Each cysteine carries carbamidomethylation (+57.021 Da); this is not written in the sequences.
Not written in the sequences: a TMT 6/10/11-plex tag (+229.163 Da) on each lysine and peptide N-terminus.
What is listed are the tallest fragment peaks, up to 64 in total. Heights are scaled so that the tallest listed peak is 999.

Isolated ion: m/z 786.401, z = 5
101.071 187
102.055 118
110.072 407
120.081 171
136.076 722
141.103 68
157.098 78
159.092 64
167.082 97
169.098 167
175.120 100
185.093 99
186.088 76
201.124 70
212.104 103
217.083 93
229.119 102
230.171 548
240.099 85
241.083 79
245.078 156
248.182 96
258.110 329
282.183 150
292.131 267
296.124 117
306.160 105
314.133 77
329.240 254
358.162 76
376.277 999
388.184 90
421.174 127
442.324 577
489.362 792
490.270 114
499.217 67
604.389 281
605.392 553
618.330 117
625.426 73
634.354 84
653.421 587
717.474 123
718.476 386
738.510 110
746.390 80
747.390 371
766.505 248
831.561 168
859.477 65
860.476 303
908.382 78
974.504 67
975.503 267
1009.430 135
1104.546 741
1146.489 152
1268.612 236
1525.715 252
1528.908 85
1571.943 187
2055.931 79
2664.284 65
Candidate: VIPNLPSEGQPALVEVHSMEALLQHTSEQEEMR (probable, 90%)
Calculated mass: 3926.9709 Da | Intensity explained: 31% | Bonds covered: 11 of 32 | Protein: Protein transport protein Sec16A (SEC16A, O15027) | Organism: Homo sapiens
Assignments:
101.071 187 imm(Q)
102.055 118 imm(E)
110.072 407 imm(H)
120.081 171 unassigned
136.076 722 unassigned
141.103 68 unassigned
157.098 78 unassigned
159.092 64 unassigned
167.082 97 unassigned
169.098 167 unassigned
175.120 100 y1
185.093 99 unassigned
186.088 76 unassigned
201.124 70 unassigned
212.104 103 unassigned
217.083 93 unassigned
229.119 102 unassigned
230.171 548 whole tag
240.099 85 unassigned
241.083 79 unassigned
245.078 156 unassigned
248.182 96 unassigned
258.110 329 unassigned
282.183 150 PAL internal
292.131 267 unassigned
296.124 117 PSE-H2O internal
306.160 105 y2
314.133 77 PSE internal
329.240 254 b1
358.162 76 unassigned
376.277 999 unassigned
388.184 90 unassigned
421.174 127 unassigned
442.324 577 b2
489.362 792 unassigned
490.270 114 unassigned
499.217 67 PSEGQ internal
604.389 281 unassigned
605.392 553 unassigned
618.330 117 unassigned
625.426 73 a4
634.354 84 unassigned
653.421 587 b4
717.474 123 unassigned
718.476 386 unassigned
738.510 110 a5
746.390 80 unassigned
747.390 371 unassigned
766.505 248 b5
831.561 168 unassigned
859.477 65 unassigned
860.476 303 unassigned
908.382 78 y7
974.504 67 unassigned
975.503 267 unassigned
1009.430 135 y8
1104.546 741 unassigned
1146.489 152 y9
1268.612 236 unassigned
1525.715 252 unassigned
1528.908 85 unassigned
1571.943 187 unassigned
2055.931 79 y17
2664.284 65 y23

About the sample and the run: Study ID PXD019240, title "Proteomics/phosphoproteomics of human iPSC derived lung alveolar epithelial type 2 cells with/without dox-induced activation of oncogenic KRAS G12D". Biological source: Homo sapiens. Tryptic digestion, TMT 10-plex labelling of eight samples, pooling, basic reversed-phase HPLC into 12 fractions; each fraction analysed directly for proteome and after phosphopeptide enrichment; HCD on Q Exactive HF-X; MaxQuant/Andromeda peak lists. Sample details: strain: iPSC line with NKX2-1 GFP and SFTPC tdTomato reporters; material: iPSC-derived alveolar epithelial type 2 cells; genotype: doxycycline-inducible KRAS G12D in AAVS1; extract: whole proteome; tmt mix: doxycycline vs vehicle. Digestion protease: trypsin. Measurements were performed with Q Exactive HF-X as the instrument. The software merged each recognised isotope cluster into one peak at charge 1.